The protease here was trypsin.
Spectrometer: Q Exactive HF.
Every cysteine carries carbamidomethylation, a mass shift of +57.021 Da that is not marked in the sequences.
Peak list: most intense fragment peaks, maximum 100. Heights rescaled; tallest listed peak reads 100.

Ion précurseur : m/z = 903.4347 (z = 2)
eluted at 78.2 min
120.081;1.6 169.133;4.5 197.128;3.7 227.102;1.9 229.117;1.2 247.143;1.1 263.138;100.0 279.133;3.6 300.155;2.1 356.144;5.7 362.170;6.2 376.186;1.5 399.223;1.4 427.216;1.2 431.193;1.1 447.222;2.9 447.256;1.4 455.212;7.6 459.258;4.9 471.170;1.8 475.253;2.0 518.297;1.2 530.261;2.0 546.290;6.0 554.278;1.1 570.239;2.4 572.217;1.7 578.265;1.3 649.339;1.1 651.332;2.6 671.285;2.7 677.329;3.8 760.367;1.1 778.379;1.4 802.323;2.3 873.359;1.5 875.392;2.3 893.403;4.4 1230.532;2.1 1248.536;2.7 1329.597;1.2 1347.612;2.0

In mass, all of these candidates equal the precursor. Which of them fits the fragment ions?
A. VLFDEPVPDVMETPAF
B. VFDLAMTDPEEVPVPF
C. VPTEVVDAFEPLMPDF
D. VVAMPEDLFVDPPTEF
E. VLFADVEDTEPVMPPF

Chosen: B (VFDLAMTDPEEVPVPF). Looking at matched b and y ions, we get 1 for A, 11 for B, 2 for C, 0 for D and 2 for E.

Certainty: 0.99
Annotation: 120.08 [immonium F]; 169.13 [internal VP-CO]; 197.13 [internal VP]; 227.10 [internal PE]; 229.12 [internal DL]; 247.14 [b_2]; 263.14 [y_2]; 300.16 [internal DLA]; 356.14 [internal PEE]; 362.17 [b_3]; 376.19 [internal FDL]; 431.19 [internal DLAM]; 447.22 [internal FDLA]; 447.26 [a_4]; 455.21 [internal PEEV]; 459.26 [y_4]; 471.17 [internal DPEE]; 475.25 [b_4]; 518.30 [a_5]; 546.29 [b_5]; 649.34 [a_6]; 651.33 [internal PEEVPV]; 677.33 [b_6]; 760.37 [b_7-H2O]; 778.38 [b_7]; 875.39 [b_8-H2O]; 893.40 [b_8]; 1230.53 [b_11-H2O]; 1248.54 [b_11]; 1329.60 [b_12-H2O]; 1347.61 [b_12]